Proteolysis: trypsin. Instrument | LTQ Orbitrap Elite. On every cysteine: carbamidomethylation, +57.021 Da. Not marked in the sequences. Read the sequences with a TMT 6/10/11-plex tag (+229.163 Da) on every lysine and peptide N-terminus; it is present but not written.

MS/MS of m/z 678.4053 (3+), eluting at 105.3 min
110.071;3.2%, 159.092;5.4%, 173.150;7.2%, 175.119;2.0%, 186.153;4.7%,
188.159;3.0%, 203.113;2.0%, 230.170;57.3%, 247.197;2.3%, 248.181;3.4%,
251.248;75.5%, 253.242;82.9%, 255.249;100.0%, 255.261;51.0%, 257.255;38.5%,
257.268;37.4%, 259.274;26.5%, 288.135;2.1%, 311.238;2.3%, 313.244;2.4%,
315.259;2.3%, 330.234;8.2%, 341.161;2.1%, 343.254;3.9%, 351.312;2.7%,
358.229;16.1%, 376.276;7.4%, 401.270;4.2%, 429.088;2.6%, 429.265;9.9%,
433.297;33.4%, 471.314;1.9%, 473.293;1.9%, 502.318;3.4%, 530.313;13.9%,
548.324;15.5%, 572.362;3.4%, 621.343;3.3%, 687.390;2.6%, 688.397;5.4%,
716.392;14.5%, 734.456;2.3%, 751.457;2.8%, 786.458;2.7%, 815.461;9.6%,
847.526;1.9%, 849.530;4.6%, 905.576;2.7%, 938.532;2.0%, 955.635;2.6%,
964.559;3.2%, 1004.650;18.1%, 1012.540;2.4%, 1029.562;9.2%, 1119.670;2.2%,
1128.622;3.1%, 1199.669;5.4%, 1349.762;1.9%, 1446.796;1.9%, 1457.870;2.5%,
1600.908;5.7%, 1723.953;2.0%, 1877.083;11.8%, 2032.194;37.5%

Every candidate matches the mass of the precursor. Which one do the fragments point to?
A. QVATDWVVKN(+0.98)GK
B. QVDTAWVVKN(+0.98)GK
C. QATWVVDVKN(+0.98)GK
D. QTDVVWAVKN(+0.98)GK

Option C.

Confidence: 99%
Explained peaks: intact tag at 230.170, y2 at 433.297, y5 at 1004.650, b1 at 358.229, y3 at 548.324, b4 at 716.392, b3 at 530.313, b2 at 429.265, b5 at 815.461, b7 at 1029.562, a1 at 330.234, y1 at 376.276, b10 at 1600.908, Imm-W at 159.092, a4 at 688.397, a2 at 401.270, a3 at 502.318, internal DVK at 572.362, b8 at 1128.622, y4 at 905.576, internal DVKN(+0.98) at 687.390, y6 at 1119.670